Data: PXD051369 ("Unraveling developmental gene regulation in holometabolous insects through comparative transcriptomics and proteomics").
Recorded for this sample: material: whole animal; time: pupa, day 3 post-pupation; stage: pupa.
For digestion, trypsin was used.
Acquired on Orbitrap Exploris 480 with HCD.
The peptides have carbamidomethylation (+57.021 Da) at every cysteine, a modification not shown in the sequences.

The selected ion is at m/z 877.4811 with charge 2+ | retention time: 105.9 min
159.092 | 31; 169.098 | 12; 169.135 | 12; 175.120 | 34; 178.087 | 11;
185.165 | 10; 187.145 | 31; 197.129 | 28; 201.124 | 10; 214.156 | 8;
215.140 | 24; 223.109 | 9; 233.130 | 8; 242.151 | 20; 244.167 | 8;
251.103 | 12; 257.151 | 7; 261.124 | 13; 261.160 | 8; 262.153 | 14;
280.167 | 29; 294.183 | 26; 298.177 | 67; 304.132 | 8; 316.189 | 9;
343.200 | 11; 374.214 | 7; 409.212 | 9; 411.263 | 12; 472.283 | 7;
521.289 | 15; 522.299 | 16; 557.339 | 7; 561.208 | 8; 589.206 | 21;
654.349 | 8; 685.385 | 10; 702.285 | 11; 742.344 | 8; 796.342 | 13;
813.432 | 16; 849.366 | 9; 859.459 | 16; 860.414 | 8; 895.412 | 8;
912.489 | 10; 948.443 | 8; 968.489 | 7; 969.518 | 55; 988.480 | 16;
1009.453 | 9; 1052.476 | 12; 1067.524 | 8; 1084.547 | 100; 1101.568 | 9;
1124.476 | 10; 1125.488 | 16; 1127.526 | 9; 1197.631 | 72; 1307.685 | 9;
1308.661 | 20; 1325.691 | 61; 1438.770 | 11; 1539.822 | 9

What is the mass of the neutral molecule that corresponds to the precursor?
(m/z − 1.00728) × 2 = 1752.948 Da.

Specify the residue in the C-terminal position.
Arginine [R].

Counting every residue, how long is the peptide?
15 residues.

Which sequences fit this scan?
1) ITTIQLDGVQYFISR, 0.99

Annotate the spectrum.
y1	175.12
a2	187.15
b2-18	197.13
int IS	201.12
int IQ-28	214.16
b2	215.14
int IQ	242.15
int FI	261.16
y2	262.15
b3-18	298.18
b3	316.19
int TIQ	343.20
b4-18	411.26
y4	522.30
b5	557.34
y11-18^2	654.35
y6	813.43
y7	912.49
y8	969.52
y9-17	1067.52
y9	1084.55
y10	1197.63
y11-18	1307.69
y11-17	1308.66
y11	1325.69
y12	1438.77
y13	1539.82

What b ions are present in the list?
b2, b3 and b5.

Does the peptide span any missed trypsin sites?
No missed sites.